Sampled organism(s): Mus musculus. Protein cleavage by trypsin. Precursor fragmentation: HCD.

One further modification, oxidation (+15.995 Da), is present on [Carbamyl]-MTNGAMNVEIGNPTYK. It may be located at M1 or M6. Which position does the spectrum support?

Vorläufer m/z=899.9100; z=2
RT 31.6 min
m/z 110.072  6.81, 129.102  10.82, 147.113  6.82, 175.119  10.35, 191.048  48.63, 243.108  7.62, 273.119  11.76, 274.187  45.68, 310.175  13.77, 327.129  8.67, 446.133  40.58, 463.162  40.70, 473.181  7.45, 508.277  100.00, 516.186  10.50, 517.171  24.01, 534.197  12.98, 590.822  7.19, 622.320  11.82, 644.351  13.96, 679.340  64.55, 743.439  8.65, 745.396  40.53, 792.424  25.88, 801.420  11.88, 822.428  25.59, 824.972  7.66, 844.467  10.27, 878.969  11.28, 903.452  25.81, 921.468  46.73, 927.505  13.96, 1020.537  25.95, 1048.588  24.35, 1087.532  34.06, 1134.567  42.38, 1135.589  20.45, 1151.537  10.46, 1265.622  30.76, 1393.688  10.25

ion(s): b1 at 191.048, b4 at 463.162 and y11 at 1265.622 | fits: M1 | does not fit: M6. The modification is assigned to M1: [Carbamyl]-M[Oxidation]TNGAMNVEIGNPTYK.

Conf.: fairly high
Ion assignments: 129.102 [y1-18] | 147.113 [y1] | 191.048 [b1] | 243.108 [int. NGA] | 273.119 [int. TNG] | 310.175 [y2] | 446.133 [b4-17] | 463.162 [b4] | 508.277 [y4] | 516.186 [b5-18] | 517.171 [b5-17] | 534.197 [b5] | 622.320 [y5] | 679.340 [y6] | 792.424 [y7] | 903.452 [y8-18] | 921.468 [y8] | 1020.537 [y9] | 1265.622 [y11] | 1393.688 [y13]